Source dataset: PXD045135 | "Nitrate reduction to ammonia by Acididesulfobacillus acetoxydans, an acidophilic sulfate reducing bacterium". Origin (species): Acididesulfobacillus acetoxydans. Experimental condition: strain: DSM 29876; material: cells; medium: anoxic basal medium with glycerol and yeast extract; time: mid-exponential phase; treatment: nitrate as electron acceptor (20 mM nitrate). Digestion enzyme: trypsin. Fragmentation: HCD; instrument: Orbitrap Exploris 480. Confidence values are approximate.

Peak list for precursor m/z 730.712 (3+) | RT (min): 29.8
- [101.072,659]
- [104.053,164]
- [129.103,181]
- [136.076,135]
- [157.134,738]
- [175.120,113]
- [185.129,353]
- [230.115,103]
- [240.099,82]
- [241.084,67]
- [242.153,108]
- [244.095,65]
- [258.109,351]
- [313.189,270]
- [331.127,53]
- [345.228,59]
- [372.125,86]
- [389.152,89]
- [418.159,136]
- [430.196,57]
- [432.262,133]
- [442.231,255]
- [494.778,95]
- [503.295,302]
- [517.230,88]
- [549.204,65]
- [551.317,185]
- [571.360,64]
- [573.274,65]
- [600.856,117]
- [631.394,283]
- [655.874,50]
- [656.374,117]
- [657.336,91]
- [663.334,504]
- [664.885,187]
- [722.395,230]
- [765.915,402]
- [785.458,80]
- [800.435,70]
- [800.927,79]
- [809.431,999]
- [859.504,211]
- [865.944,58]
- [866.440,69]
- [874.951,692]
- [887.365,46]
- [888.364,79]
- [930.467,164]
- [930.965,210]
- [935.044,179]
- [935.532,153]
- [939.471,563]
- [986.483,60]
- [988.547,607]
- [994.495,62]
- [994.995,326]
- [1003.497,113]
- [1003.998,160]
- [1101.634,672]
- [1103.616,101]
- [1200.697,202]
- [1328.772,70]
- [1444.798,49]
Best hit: ALQEMSSDQVIEEVKASGLR [near certain]
Intensity explained: 84% | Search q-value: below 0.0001 | Protein's organism: Acididesulfobacillus acetoxydans | Precursor neutral mass: 2189.114 Da
Fragment annotation: 809.431 [y15++] | 157.134 [a2] | 874.951 [y16++] | 1101.634 [y10] | 101.072 [imm(Q)] | 988.547 [y9] | 939.471 [y17++] | 765.915 [y14++] | 185.129 [b2] | 258.109 [QE internal] | 994.995 [y18-NH3++] | 503.295 [y5] | 631.394 [y6] | 313.189 [b3] | 442.231 [b4] | 722.395 [y13++] | 859.504 [y8] | 930.965 [y17-NH3++] | 1200.697 [y11] | 664.885 [y12++] | 551.317 [y10++] | 104.053 [imm(M)] | 930.467 [y17-H2O++] | 1003.998 [y18++ 13C] | 418.159 [SSDQ internal] | 432.262 [y4] | 656.374 [y12-NH3++] | 600.856 [y11++] | 175.120 [y1] | 1003.497 [y18++] | 242.153 [LQ internal] | 230.115 [QE-CO internal] | 494.778 [y9++] | 389.152 [QEM internal] | 240.099 [QE-H2O internal] | 800.927 [y15-NH3++] | 1328.772 [y12] | 866.440 [y16-NH3++] | 573.274 [b5] | 244.095 [DQ internal] | 994.495 [y18-H2O++] | 345.228 [y3] | 865.944 [y16-H2O++] | 430.196 [SDQV internal] | 331.127 [SDQ internal] | 655.874 [y12-H2O++]